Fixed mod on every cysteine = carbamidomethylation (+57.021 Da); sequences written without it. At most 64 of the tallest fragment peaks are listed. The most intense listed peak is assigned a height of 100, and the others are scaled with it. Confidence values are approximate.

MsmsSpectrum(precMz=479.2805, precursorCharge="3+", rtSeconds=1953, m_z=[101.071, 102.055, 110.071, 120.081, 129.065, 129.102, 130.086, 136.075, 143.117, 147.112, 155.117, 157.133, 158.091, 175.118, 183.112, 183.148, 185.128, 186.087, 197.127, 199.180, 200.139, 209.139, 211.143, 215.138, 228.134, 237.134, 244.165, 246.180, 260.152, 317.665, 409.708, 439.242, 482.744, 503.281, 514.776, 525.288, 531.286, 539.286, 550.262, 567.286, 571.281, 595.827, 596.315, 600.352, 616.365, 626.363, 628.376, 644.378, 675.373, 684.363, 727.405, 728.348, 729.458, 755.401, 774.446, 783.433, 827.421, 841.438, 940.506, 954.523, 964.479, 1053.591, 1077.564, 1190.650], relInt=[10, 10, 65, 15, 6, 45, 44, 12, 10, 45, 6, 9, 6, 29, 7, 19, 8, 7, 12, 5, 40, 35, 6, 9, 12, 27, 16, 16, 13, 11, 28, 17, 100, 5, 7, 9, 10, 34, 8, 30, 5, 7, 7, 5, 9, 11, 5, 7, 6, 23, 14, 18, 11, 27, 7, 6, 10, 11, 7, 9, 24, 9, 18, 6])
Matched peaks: 147.11 (y1 +K), 246.18 (y2 +V), 600.35 (y10(2+)), 237.13 (b2 +HV), 964.48 (b8), 482.74 (b8(2+)), 1077.56 (b9 +I), 539.29 (b9(2+)), 1190.65 (b10 +L), 595.83 (b10(2+)), 129.10 (y1-H2O), 130.09 (y1-NH3), 209.14 (a2), 110.07 (immonium H)
Sequence: HVLIRDDDILVK
How sure: very likely
Modified residues: none | Monoisotopic mass: 1434.8195 Da | Precursor mass error: +0.1 ppm | Share of listed intensity explained: 44% | Species: Phaeodactylum tricornutum | Observed mass: 1434.820 Da | Stretches of unproven order: H1-V2, L3-D8

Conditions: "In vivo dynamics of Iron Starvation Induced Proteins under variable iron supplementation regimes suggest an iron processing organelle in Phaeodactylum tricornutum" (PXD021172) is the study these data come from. The biological source of the sample is Phaeodactylum tricornutum. Sample details: material: cells. Digestion: trypsin. The data come from Q Exactive Plus.